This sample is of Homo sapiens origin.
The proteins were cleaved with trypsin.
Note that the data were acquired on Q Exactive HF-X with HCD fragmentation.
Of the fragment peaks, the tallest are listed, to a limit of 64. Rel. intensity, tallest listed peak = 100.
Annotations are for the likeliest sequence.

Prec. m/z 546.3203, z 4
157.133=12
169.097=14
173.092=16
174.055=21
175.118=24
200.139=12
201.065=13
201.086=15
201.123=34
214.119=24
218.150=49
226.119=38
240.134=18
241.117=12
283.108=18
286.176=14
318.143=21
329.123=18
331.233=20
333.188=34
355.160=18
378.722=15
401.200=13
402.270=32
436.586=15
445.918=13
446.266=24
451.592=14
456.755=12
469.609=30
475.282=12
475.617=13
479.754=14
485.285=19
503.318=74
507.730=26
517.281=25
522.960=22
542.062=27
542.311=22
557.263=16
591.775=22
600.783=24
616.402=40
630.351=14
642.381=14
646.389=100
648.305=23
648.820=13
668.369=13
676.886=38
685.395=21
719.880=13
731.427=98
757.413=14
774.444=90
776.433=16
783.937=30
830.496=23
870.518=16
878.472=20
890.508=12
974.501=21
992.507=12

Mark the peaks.
218.150: y2; 331.233: y3; 402.270: y4; 503.318: y5; 616.402: y6; 731.427: y7; 830.496: y8; 642.381: y18³⁺; 685.395: y19³⁺; 870.518: b7; 676.886: b12²⁺; 451.592: b12³⁺; 783.937: b14²⁺; 522.960: b14³⁺; 200.139: y2-H2O; 201.123: y2-NH3; 240.134: b2-H2O; 241.117: b2-NH3; 668.369: b12-NH3²⁺; 542.062: parent-NH3⁴⁺; 226.119: PAG internal; 286.176: LTA internal; 355.160: PAGE internal; 401.200: DLTA internal; 542.311: parent-NH3⁴⁺+i

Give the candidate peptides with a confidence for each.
{"KEVFRPLKPAGEVDLTALAK": 0.99}

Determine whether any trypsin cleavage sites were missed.
Missed cleavages: 1; C-terminal to K1.

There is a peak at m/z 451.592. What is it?
Ion b12³⁺ is the peak at m/z 451.592: the first 12 residues (KEVFRPLKPAGE), charge 3+.